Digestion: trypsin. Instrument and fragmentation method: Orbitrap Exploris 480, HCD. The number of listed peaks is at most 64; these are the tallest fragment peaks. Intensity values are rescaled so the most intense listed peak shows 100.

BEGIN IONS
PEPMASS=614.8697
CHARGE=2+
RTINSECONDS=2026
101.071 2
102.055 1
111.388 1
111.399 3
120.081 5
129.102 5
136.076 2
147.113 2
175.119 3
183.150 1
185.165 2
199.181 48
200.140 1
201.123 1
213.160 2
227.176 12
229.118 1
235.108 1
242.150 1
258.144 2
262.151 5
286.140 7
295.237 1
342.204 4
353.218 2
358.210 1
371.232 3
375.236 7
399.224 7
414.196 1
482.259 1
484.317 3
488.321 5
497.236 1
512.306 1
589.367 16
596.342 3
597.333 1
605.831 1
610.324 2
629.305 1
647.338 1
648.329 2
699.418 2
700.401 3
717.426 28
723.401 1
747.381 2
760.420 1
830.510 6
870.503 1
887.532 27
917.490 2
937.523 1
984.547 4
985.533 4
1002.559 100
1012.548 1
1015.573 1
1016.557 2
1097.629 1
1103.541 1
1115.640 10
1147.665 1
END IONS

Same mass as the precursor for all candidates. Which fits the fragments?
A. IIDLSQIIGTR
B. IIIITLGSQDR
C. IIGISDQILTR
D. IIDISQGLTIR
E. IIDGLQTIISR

Answer: E

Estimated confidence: firm, 99%
Annotated peaks:
y1+ 175.12
y2+ 262.15
y3+ 375.24
y4+ 488.32
y5+ 589.37
y6+ 717.43
y7+ 830.51
y8+ 887.53
y9+ 1002.56
y10+ 1115.64
b2+ 227.18
b3+ 342.20
b4+ 399.22
b5+ 512.31
y3-NH3+ 358.21
y6-H2O+ 699.42
y6-NH3+ 700.40
y8-NH3+ 870.50
y9-H2O+ 984.55
y9-NH3+ 985.53
y10-H2O+ 1097.63
b7-H2O+ 723.40
a2+ 199.18
a4+ 371.23
a5+ 484.32
IS internal 201.12
ID internal 229.12
LQ internal 242.15
IDG internal 286.14
DGLQ internal 414.20
immonium Q 101.07